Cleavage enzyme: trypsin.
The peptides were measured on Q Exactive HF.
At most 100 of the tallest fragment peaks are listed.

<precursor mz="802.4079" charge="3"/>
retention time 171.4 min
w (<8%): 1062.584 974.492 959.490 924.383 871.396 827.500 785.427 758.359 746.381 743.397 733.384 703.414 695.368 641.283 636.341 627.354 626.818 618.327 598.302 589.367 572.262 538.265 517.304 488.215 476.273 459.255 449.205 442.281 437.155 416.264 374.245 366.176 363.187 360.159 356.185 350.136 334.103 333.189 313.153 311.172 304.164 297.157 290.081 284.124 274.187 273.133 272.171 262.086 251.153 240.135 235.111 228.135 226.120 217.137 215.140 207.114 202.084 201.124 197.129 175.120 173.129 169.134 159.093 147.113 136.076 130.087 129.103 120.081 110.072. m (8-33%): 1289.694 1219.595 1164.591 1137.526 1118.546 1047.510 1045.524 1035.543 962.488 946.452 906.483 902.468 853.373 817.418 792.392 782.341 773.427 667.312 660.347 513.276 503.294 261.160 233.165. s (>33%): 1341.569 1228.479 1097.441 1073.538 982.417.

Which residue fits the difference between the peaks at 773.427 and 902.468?
Taking the difference yields 129.041, in agreement with glutamate (E), residue mass 129.043.

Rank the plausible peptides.
- RLQDFLEGNLTATEAQDGLGTR (prob. 99%)

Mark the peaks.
[(120.081, "F immonium"), (175.120, "y1"), (228.135, "int(GLG)"), (333.189, "y3"), (503.294, "y5"), (513.276, "b4"), (618.327, "y6"), (660.347, "b5"), (746.381, "y7"), (773.427, "b6"), (817.418, "y8"), (902.468, "b7"), (946.452, "y9"), (959.490, "b8"), (1047.510, "y10"), (1073.538, "b9"), (1118.546, "y11"), (1219.595, "y12")]